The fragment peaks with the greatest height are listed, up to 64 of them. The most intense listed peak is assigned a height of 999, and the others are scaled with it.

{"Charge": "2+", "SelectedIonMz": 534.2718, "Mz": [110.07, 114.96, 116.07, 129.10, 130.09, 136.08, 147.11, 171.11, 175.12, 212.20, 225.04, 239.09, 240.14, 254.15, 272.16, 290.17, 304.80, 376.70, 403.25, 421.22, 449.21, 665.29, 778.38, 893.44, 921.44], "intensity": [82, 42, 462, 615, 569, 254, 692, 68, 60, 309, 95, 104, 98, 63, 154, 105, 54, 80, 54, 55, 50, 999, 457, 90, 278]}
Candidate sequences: {"YTREDIE(me)K": "90%"}
Mods: methylation on E7 | Elemental formula: C46H74N12O17 | Calculated monoisotopic mass: 1066.5295 Da | Bonds covered: 4 of 7 | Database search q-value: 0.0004
Fragment ions: y1-H2O at 129.10, y1-NH3 at 130.09, imm. Y at 136.08, y1 at 147.11, y2-H2O at 272.16, y2 at 290.17, y3 at 403.25, b3 at 421.22, b5 at 665.29, b6 at 778.38

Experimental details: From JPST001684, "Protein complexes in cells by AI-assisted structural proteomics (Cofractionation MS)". The biological material was derived from Bacillus subtilis subsp. subtilis str. 168. The sample: strain: 168. The sample was digested using trypsin. Instrument for these spectra: Q Exactive.